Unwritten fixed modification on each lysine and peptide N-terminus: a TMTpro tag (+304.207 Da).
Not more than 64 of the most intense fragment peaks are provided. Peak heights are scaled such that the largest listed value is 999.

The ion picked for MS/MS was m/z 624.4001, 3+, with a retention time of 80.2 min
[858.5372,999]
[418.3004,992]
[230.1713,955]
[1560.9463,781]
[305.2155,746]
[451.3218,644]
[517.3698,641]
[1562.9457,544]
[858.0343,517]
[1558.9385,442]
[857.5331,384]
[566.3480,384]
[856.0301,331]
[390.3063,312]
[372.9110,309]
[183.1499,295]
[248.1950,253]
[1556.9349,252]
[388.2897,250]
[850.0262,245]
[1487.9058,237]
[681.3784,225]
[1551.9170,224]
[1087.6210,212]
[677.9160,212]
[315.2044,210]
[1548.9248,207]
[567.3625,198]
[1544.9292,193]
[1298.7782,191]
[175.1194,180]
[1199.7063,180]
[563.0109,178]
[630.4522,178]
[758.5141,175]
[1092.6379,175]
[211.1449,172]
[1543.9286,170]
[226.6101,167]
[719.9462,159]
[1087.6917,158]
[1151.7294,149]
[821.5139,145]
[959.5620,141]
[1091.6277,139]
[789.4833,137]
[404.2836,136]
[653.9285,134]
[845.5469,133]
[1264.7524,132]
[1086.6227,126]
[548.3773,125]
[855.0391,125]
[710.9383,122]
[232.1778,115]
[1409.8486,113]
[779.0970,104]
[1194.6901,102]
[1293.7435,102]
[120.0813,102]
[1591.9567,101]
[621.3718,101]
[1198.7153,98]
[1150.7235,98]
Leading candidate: LVLQKDDK (confident, 99%)
PTMs: only the fixed ones
Formula: C66[13C]21H150N14[15N]6O23
Precursor error: +4.0 ppm
Bond coverage: 7 of 7
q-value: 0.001
Precursor neutral mass: 1870.178 Da
Residues the ladder does not order: none
Peak annotations:
[858.5372,999] <?>
[418.3004,992] <b1>
[230.1713,955] <?>
[1560.9463,781] <?>
[305.2155,746] <tag ion>
[451.3218,644] <y1>
[517.3698,641] <b2>
[1562.9457,544] <?>
[858.0343,517] <?>
[1558.9385,442] <?>
[857.5331,384] <?>
[566.3480,384] <y2>
[856.0301,331] <?>
[390.3063,312] <a1>
[372.9110,309] <?>
[183.1499,295] <?>
[248.1950,253] <?>
[1556.9349,252] <?>
[388.2897,250] <?>
[850.0262,245] <?>
[1487.9058,237] <?>
[681.3784,225] <y3>
[1551.9170,224] <?>
[1087.6210,212] <?>
[677.9160,212] <y6^2>
[315.2044,210] <?>
[1548.9248,207] <?>
[567.3625,198] <?>
[1544.9292,193] <?>
[1298.7782,191] <?>
[175.1194,180] <?>
[1199.7063,180] <?>
[563.0109,178] <?>
[630.4522,178] <b3>
[758.5141,175] <b4>
[1092.6379,175] <?>
[211.1449,172] <?>
[1543.9286,170] <?>
[226.6101,167] <?>
[719.9462,159] <?>
[1087.6917,158] <?>
[1151.7294,149] <?>
[821.5139,145] <?>
[959.5620,141] <?>
[1091.6277,139] <?>
[789.4833,137] <int LQKD>
[404.2836,136] <?>
[653.9285,134] <?>
[845.5469,133] <?>
[1264.7524,132] <?>
[1086.6227,126] <?>
[548.3773,125] <?>
[855.0391,125] <?>
[710.9383,122] <b7^2>
[232.1778,115] <?>
[1409.8486,113] <?>
[779.0970,104] <?>
[1194.6901,102] <?>
[1293.7435,102] <?>
[120.0813,102] <?>
[1591.9567,101] <?>
[621.3718,101] <y5^2>
[1198.7153,98] <?>
[1150.7235,98] <?>

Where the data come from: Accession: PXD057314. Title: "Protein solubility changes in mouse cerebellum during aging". The sample comes from Mus musculus. The sample: run type: fraction series; material: cerebellum; fraction: 30. Enzymatic digestion was performed using trypsin. Instrument: Orbitrap Exploris 480, HCD.